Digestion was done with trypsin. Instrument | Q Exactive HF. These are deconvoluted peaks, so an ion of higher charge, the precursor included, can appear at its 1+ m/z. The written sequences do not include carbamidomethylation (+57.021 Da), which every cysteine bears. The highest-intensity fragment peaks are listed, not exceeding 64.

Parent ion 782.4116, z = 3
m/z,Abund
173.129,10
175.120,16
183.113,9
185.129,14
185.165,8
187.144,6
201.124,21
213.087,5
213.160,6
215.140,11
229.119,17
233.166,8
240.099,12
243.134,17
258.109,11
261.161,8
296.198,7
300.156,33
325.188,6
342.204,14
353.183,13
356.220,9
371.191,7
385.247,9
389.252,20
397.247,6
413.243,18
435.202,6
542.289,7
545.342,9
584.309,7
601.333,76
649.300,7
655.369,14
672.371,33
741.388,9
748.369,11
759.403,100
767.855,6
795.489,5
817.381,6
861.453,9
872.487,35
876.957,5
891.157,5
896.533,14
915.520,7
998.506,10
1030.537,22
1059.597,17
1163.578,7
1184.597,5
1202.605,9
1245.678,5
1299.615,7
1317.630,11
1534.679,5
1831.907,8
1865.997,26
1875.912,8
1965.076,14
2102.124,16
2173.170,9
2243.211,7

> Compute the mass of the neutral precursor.
Computed: 2344.213 Da. Method: (m/z − 1.00728) × 3.

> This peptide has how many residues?
Length: 22 residues.

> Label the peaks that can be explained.
y7+ at 759.40, y5+ at 601.33, y8+ at 872.49, y6+ at 672.37, b3+ at 300.16, int(LS) at 201.12, y3+ at 389.25, b4+ at 413.24, int(LE) at 243.13, int(LD) at 229.12, y1+ at 175.12, b2+ at 185.13, int(LDI) at 342.20, b6+ at 655.37, y13+ at 1317.63, int(TL) at 215.14, int(LS-CO) at 173.13, y12+ at 1202.61, a4+ at 385.25, int(ILE) at 356.22, int(LS-H2O) at 183.11, y7-H2O+ at 741.39, int(LF) at 261.16, int(LF-CO) at 233.17, y13-H2O+ at 1299.62, y5-NH3+ at 584.31, b8+ at 915.52, int(TL-CO) at 187.14, int(PD) at 213.09, y12-H2O+ at 1184.60

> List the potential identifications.
ALDILELFLDGDGTLSAPDITR (confidence 0.99)

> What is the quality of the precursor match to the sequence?
Against the calculated m/z of 782.4127, the error is -1.4 ppm.

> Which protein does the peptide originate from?
Pectin degradation repressor protein KdgR (kdgR2, A0ABY3ZBB6), residues 11 to 32.